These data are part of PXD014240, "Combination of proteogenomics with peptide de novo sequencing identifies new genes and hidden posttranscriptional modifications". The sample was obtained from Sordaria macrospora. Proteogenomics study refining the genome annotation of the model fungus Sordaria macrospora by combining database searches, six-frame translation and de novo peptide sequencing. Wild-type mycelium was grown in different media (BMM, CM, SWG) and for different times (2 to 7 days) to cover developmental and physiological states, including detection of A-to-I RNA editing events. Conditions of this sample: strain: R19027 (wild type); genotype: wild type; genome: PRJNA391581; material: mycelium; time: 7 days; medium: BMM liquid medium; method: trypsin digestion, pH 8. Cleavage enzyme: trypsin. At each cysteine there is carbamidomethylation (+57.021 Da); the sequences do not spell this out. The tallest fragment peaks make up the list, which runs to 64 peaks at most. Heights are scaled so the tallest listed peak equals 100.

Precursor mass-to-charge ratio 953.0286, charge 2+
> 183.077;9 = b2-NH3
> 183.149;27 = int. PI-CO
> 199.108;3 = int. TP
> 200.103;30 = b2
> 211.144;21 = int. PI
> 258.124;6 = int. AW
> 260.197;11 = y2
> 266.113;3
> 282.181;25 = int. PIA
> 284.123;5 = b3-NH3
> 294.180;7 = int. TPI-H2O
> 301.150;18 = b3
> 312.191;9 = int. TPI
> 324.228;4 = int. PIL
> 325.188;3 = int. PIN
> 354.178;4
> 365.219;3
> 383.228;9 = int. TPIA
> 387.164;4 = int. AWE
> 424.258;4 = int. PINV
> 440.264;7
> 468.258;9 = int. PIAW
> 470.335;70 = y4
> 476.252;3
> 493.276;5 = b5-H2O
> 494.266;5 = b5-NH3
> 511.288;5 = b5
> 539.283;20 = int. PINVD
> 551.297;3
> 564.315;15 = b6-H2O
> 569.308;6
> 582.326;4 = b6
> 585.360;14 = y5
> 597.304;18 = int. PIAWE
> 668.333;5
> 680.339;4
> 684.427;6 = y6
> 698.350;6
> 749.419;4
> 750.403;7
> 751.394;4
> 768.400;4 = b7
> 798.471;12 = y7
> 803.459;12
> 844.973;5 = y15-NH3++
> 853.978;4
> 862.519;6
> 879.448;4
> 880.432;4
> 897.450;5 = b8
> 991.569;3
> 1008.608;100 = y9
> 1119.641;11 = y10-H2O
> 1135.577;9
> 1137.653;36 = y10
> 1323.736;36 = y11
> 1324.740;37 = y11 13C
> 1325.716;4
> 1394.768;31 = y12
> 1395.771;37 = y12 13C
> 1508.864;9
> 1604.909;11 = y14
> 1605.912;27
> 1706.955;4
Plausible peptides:
1. AQTPIAWEPINVDPILK (99%)
Precursor mass error: +1.0 ppm
Bonds covered: 11 of 16
From protein: Isocitrate dehydrogenase [NAD] subunit 2, mitochondrial (SMACR_00855, A0A8S9A8N9)
Species: Sordaria macrospora